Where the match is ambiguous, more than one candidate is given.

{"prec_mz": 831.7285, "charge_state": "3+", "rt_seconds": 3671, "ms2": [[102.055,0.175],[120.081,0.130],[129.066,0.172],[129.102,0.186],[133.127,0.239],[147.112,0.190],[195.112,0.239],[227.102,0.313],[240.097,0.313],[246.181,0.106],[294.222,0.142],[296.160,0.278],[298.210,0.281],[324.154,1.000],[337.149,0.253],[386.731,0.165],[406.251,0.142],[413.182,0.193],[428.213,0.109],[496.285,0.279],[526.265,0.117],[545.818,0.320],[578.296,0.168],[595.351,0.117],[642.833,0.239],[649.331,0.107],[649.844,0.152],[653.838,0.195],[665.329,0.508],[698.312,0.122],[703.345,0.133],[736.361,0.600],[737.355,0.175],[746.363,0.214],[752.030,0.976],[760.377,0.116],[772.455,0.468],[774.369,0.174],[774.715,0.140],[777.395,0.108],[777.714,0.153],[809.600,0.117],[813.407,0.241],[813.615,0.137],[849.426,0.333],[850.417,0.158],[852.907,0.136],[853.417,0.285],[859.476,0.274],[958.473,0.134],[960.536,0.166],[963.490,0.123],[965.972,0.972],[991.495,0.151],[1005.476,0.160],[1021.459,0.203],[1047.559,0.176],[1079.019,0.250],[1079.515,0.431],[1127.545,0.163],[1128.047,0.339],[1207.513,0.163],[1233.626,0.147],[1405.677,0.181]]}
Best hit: [-17.0265]-QQPPEPEWIGDGESTSPSDKVVK
Estimated confidence: near certain, 99%
Other candidates: none
PTMs: cyclisation to pyroglutamate on the N-terminus | Mass error: -2.8 ppm | Backbone bonds with an ion: 10 of 22 | Source protein: ATP-binding cassette sub-family F member 1 (ABCF1, Q8NE71) | Residues: 7-29 | Taxon: Homo sapiens | Precursor neutral mass: 2492.164 Da
Labelled peaks: 324.154 (int(PPE)), 752.030 (y21(3+)), 965.972 (y18(2+)), 772.455 (y7), 1079.515 (y20(2+) 13C), 1128.047 (y21(2+) 13C), 240.097 (b2), 337.149 (b3), 1079.019 (y20(2+)), 413.182 (int(PEW)), 147.112 (y1), 129.102 (y1-H2O), 1405.677 (y14), 1047.559 (y10), 102.055 (imm(E)), 960.536 (y9), 386.731 (y7(2+)), 1127.545 (y21(2+)), 1233.626 (y12), 703.345 (y14(2+)), 698.312 (int(PEWIGD)), 526.265 (int(PEWI)), 428.213 (int(PSDK)), 246.181 (y2)

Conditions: Taxon: Homo sapiens. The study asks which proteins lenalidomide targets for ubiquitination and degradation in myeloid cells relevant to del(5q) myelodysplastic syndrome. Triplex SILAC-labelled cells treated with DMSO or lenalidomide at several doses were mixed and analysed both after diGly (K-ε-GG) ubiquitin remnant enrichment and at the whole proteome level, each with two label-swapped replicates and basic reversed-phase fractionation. The digest was prepared with trypsin. Fragmentation = HCD.